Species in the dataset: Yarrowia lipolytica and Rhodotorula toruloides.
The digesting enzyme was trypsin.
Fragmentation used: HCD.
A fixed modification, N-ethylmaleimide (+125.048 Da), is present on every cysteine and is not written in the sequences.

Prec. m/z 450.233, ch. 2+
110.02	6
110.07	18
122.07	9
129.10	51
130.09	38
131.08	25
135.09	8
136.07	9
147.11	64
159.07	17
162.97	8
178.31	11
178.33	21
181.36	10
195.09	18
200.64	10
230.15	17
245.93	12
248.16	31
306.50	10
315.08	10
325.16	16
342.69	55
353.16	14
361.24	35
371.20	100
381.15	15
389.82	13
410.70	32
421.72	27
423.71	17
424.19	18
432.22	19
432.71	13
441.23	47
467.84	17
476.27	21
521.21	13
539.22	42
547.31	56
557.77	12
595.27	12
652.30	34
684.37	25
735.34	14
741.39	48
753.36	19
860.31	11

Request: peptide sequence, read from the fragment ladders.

Precursor m/z 450.233 at 2+ works out to 898.451 Da neutral mass.

We read the y series from the C-terminus, starting from water plus a proton (19.018):
y1 147.11: +128.09 = K
y2 248.16: +101.05 = T
y3 361.24: +113.08 = L/I
y4 476.27: +115.03 = D
y5 547.31: +71.04 = A
y6 684.37: +137.06 = H
y7 741.39: +57.02 = G
From the last y ion up to MH+: 158.07 = tentatively A + S, or G + T, order unknown

b series from the N-terminal end, starting value H+ (1.007):
b2 159.07: +158.06 = tentatively A + S, or G + T, order unknown
b4 353.16: +194.09 = tentatively G + H, or P + P, order unknown
b5 424.19: +71.03 = A
b6 539.22: +115.03 = D
b7 652.30: +113.08 = L/I
b8 753.36: +101.06 = T
Mass difference, last b ion to MH+ minus H2O: 128.09 = K

Combined: <158.06>GHADLTK. These steps give only the mass of each gap. Leu and Ile weigh the same, so both are written L.

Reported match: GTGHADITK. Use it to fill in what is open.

158.06 = GT (calculated 158.069)
Total: 898.451 Da calculated, 898.451 Da from the precursor.

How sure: 0.99
Assigned peaks:
| m/z | ion |
|---|---|
| 110.07 | imm(H) |
| 129.10 | y1-H2O |
| 130.09 | y1-NH3 |
| 131.08 | a2 |
| 147.11 | y1 |
| 159.07 | b2 |
| 195.09 | internal-GH |
| 230.15 | y2-H2O |
| 248.16 | y2 |
| 325.16 | a4 |
| 342.69 | y6++ |
| 353.16 | b4 |
| 361.24 | y3 |
| 371.20 | y7++ |
| 381.15 | internal-GHAD |
| 421.72 | y8++ |
| 424.19 | b5 |
| 441.23 | precursor-H2O++ |
| 476.27 | y4 |
| 521.21 | b6-H2O |
| 539.22 | b6 |
| 547.31 | y5 |
| 652.30 | b7 |
| 684.37 | y6 |
| 735.34 | b8-H2O |
| 741.39 | y7 |
| 753.36 | b8 |